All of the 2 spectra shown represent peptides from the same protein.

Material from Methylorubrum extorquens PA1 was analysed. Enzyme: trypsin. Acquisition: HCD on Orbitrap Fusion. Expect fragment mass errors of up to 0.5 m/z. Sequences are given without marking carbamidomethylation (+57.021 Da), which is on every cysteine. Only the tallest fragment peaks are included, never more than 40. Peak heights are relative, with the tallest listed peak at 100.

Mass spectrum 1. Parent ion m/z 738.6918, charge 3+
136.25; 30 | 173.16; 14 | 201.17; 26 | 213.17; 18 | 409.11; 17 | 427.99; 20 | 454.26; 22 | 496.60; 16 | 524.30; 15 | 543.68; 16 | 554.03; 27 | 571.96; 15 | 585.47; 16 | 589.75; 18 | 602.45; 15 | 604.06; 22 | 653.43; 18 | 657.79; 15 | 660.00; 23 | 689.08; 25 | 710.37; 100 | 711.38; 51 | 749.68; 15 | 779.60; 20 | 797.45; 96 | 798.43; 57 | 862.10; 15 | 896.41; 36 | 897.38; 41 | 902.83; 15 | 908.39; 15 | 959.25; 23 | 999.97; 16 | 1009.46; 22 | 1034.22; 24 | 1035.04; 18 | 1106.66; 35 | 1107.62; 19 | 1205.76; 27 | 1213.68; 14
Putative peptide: DLYNKDLDEVLVSGEDAYR - 99%
Matched peaks: Y immonium at 136.25; a(2) at 201.17; y(3) at 409.11; y(4) at 524.30; b(9)++ at 554.03; y(5) at 653.43; b(11)++ at 660.00; y(6) at 710.37; y(6) iso1 at 711.38; b(6) at 749.68; y(7) at 797.45; y(7) iso1 at 798.43; y(8) at 896.41; y(9) at 1009.46; b(9) at 1106.66; b(9) iso1 at 1107.62; b(10) at 1205.76

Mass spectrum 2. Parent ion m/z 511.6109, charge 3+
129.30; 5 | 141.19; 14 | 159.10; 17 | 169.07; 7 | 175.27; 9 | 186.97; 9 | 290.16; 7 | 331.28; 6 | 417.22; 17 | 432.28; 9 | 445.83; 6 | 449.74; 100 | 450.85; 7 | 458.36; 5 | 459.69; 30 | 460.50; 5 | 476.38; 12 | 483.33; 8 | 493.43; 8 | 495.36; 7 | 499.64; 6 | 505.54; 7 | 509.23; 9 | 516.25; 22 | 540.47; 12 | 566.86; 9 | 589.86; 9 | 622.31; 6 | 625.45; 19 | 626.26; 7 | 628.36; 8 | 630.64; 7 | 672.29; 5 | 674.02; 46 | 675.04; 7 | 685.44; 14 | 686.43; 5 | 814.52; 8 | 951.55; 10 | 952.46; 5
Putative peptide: GEPAVKHEGPVTGVR - 99%
Matched peaks: a(2) at 159.10; b(2)-H2O at 169.07; y(1) at 175.27; b(2) at 186.97; y(3) at 331.28; y(4) at 432.28; y(13)+++ at 449.74; y(9)++ at 476.38; y(10)++ at 540.47; y(11)++ at 589.86; y(12)++ at 625.45; y(6) at 628.36; b(13)++ at 630.64; y(13)++ at 674.02; y(7) at 685.44; y(7) iso1 at 686.43; y(8) at 814.52; y(9) at 951.55; y(9) iso1 at 952.46

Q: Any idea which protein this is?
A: Ribonuclease E (rne, A0AAX3WBP7).

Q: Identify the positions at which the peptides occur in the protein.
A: DLYNKDLDEVLVSGEDAYR (489-507), GEPAVKHEGPVTGVR (757-771).

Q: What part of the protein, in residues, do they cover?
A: 34 of the 1049 residues, or 3%.